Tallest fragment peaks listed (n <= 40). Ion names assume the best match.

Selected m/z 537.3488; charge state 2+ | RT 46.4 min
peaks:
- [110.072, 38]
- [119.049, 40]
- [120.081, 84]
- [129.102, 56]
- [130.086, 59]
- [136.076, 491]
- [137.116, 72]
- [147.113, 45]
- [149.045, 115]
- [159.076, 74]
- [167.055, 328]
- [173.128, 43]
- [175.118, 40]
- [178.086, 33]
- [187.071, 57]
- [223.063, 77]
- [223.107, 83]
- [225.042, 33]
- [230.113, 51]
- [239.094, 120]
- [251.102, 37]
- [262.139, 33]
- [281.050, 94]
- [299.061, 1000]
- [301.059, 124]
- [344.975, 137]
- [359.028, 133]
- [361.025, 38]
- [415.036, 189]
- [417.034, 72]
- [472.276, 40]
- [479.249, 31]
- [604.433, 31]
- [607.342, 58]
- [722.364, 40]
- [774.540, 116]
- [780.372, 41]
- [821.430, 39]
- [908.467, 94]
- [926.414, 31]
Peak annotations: 604.433 (y5) | 774.540 (y7 +GI) | 187.071 (b2 +DA) | 137.116 (y1-H2O) | 159.076 (a2)
Proposed peptide: DAIGISLLK(+8.01)K(+8.01) (speculative, 35%)
Observed mass: 1072.683 Da

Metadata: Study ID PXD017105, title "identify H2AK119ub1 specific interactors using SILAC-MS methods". The sample was sourced from Homo sapiens. Protease: trypsin. Mass spectrometer Q Exactive, fragmentation HCD.